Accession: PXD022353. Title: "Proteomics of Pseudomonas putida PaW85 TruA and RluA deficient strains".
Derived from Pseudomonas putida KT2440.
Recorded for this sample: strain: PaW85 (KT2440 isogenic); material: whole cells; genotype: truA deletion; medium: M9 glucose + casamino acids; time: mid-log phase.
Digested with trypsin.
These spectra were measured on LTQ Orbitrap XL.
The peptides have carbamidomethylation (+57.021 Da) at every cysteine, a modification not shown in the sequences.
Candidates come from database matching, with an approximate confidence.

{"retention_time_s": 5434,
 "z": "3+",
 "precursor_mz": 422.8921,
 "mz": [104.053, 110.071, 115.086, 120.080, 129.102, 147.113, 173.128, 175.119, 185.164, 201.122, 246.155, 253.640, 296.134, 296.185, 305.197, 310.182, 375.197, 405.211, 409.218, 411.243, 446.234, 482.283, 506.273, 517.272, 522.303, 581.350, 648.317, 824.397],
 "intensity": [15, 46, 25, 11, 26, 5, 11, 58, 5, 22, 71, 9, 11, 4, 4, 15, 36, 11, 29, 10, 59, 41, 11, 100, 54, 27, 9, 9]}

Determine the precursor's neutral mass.
1265.654 Da, calculated as (m/z − 1.00728) × 3.

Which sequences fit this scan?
{"ASHLLPMAAEAR": "99%"}

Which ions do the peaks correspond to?
M immonium 104.053
H immonium 110.071
y1 175.119
y2 246.155
b3 296.134
b6++ 310.182
y3 375.197
b4 409.218
y4 446.234
y5 517.272
b5 522.303
y6 648.317

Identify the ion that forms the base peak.
For m/z 517.272, the assignment is y5: the last 5 residues (AAEAR), charge 1+.

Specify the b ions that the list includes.
b3, b4, b5 and b6.

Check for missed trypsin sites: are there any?
No missed cleavages.